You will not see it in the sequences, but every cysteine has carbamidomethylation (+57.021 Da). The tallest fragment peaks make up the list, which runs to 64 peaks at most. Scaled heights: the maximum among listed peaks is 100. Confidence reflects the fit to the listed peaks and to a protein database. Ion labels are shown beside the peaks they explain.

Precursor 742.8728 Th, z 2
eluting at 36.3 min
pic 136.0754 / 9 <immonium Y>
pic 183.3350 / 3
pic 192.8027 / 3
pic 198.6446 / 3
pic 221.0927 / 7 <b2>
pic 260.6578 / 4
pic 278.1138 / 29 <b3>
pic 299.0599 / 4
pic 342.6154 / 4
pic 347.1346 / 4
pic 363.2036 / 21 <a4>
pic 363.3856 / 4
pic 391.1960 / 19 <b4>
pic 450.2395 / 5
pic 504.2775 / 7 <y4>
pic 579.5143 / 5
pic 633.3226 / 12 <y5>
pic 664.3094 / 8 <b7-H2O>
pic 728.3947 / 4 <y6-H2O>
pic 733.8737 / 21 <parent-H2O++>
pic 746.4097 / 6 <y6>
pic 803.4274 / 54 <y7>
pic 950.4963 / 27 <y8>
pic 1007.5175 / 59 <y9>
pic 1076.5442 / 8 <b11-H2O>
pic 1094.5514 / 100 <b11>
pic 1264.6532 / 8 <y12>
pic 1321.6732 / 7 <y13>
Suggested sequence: YGGLSGFGLEISER
Match probability: 99%
PTMs: none; Elemental formula: C66H101N17O22; Precursor error: +0.2 ppm; Share of listed intensity explained: 91%; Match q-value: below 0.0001; Protein: Riboflavin biosynthesis protein RibBA (ribBA, A0A0D8FSS6); Residues: 362-375; Organism: Ferrimicrobium acidiphilum; Observed mass: 1483.731 Da; Stretches of unproven order: S12-R14

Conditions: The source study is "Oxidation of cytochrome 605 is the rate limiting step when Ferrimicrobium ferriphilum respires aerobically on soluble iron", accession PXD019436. The sample was sourced from Ferrimicrobium acidiphilum DSM 19497. Conditions of this sample: strain: DSM 19497; material: cells. The peptides come from proteins digested with trypsin. The instrument was Orbitrap Fusion, and the fragmentation method was HCD.